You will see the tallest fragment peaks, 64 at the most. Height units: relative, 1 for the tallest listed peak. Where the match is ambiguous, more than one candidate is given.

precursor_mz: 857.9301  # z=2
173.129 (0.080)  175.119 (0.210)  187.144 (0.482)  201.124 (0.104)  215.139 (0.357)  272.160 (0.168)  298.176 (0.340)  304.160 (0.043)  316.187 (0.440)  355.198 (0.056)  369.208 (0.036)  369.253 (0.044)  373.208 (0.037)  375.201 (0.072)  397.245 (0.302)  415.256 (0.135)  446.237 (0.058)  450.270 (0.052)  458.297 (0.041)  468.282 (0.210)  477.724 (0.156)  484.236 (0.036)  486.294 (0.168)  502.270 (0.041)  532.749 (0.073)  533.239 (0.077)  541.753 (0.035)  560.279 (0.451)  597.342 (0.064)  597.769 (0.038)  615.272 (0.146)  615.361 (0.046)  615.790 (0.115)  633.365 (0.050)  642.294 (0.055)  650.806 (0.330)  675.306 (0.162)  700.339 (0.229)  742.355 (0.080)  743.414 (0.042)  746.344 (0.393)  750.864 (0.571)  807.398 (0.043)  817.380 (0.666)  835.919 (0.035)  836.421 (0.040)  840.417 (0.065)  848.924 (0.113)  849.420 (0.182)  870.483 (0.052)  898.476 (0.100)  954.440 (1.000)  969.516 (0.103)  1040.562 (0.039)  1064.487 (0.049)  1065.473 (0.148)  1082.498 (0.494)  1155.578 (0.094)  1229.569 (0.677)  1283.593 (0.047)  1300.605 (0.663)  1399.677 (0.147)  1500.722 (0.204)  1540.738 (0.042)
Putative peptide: TITVAFQHAADNAAER, 99%
Molecular formula: C73H115N23O25
Calculated mass: 1713.8434 Da
Explained intensity: 93%
Bonds covered: 15 of 15
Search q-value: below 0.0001
Taxon: Photorhabdus laumondii
Observed mass: 1713.846 Da
Fragment ions:
173.129,int. TV-CO
175.119,y(1)
187.144,a(2)
201.124,int. TV
215.139,b(2)
272.160,int. TVA
298.176,b(3)-H2O
304.160,y(2)
316.187,b(3)
375.201,y(3)
397.245,b(4)-H2O
415.256,b(4)
446.237,y(4)
458.297,a(5)
468.282,b(5)-H2O
477.724,y(9)(2+)
484.236,int. AFQH
486.294,b(5)
532.749,y(10)-H2O(2+)
533.239,y(10)-NH3(2+)
541.753,y(10)(2+)
560.279,y(5)
633.365,b(6)
642.294,y(12)-NH3(2+)
650.806,y(12)(2+)
675.306,y(6)
700.339,y(13)(2+)
742.355,y(14)-NH3(2+)
743.414,b(7)-H2O
746.344,y(7)
750.864,y(14)(2+)
807.398,y(15)(2+)
817.380,y(8)
848.924,parent-H2O(2+)
849.420,parent-NH3(2+)
870.483,a(8)
898.476,b(8)
954.440,y(9)
969.516,b(9)
1040.562,b(10)
1064.487,y(10)-H2O
1065.473,y(10)-NH3
1082.498,y(10)
1155.578,b(11)
1229.569,y(11)
1300.605,y(12)
1399.677,y(13)
1500.722,y(14)
1540.738,b(15)

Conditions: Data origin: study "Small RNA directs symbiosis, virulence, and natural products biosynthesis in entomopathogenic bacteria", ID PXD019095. organism=Photorhabdus laumondii. Protein cleavage by trypsin. For these measurements the instrument was Q Exactive.